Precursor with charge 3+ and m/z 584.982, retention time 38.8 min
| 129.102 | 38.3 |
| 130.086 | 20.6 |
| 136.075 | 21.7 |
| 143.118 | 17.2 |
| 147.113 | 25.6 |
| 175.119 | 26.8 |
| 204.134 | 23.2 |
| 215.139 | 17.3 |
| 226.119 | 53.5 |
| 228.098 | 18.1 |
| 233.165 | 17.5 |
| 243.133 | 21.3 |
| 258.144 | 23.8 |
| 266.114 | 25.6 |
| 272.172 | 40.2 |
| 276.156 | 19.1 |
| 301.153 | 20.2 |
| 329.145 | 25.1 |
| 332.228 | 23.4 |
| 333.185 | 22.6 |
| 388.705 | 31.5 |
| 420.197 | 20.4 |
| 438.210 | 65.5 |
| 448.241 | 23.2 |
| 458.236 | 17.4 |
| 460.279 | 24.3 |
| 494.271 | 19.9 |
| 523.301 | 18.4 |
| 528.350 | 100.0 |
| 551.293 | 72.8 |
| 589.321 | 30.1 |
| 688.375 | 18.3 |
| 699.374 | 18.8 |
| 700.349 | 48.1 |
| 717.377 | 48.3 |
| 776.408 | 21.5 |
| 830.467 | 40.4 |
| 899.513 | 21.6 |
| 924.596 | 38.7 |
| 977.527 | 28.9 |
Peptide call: (cam)-DKHIPQFLQEALEK (prob. 0.40); alternatively DK(cam)HIPQFLQEALEK (prob. 0.15); alternatively D(cam)KHIPQFLQEALEK (prob. 0.05); alternatively DKH(cam)IPQFLQEALEK (prob. 0.05); alternatively none of these (prob. 0.35)
Observed mass: 1751.924 Da
Marked peaks (best match):
| 129.102 | 38.3 | y1-H2O
| 130.086 | 20.6 | y1-NH3
| 136.075 | 21.7 | ?
| 143.118 | 17.2 | ?
| 147.113 | 25.6 | y1
| 175.119 | 26.8 | ?
| 204.134 | 23.2 | ?
| 215.139 | 17.3 | int(LE-CO)
| 226.119 | 53.5 | int(PQ)
| 228.098 | 18.1 | ?
| 233.165 | 17.5 | ?
| 243.133 | 21.3 | int(LE)
| 258.144 | 23.8 | y2-H2O
| 266.114 | 25.6 | ?
| 272.172 | 40.2 | ?
| 276.156 | 19.1 | y2
| 301.153 | 20.2 | b2
| 329.145 | 25.1 | int(QEA)
| 332.228 | 23.4 | ?
| 333.185 | 22.6 | ?
| 388.705 | 31.5 | b6++
| 420.197 | 20.4 | b3-H2O
| 438.210 | 65.5 | b3
| 448.241 | 23.2 | ?
| 458.236 | 17.4 | ?
| 460.279 | 24.3 | y4
| 494.271 | 19.9 | ?
| 523.301 | 18.4 | a4
| 528.350 | 100.0 | ?
| 551.293 | 72.8 | b4
| 589.321 | 30.1 | y5
| 688.375 | 18.3 | ?
| 699.374 | 18.8 | y6-H2O
| 700.349 | 48.1 | y6-NH3
| 717.377 | 48.3 | y6
| 776.408 | 21.5 | b6
| 830.467 | 40.4 | y7
| 899.513 | 21.6 | ?
| 924.596 | 38.7 | ?
| 977.527 | 28.9 | y8

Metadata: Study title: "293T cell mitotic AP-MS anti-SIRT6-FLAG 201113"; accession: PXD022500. Sample organism: Homo sapiens. Recorded for this sample: strain: HEK293T; material: cells; treatment: paclitaxel (mitotic arrest); time: mitosis; medium: DMEM with 10% fetal bovine serum; extract: anti-FLAG immunoprecipitation, in-gel digest. The enzyme used for digestion was trypsin. Instrument and fragmentation method: Q Exactive HF, HCD.